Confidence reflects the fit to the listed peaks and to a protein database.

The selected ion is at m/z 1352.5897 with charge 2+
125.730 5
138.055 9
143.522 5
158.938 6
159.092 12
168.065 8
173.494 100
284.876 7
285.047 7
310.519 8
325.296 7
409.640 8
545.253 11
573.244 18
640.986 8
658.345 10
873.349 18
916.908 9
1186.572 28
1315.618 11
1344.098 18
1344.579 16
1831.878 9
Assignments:
y(5)+: 658.345
y(10)+: 1186.572
y(11)+ +E: 1315.618
b(4)+: 573.244
b(7)+ +GNE: 873.349
a(4)+: 545.253
parent-NH3++: 1344.098
imm. W: 159.092
Matches:
  [Gln->pyro-Glu]-QQFWGNEGTAEGTEPSQSERPEEK (low)

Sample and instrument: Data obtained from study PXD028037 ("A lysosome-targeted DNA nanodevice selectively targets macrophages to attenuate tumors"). Species sampled: Mus musculus. Peptides were produced with trypsin as the protease. The mass spectrometer used was Orbitrap Fusion Lumos, with HCD as the fragmentation method.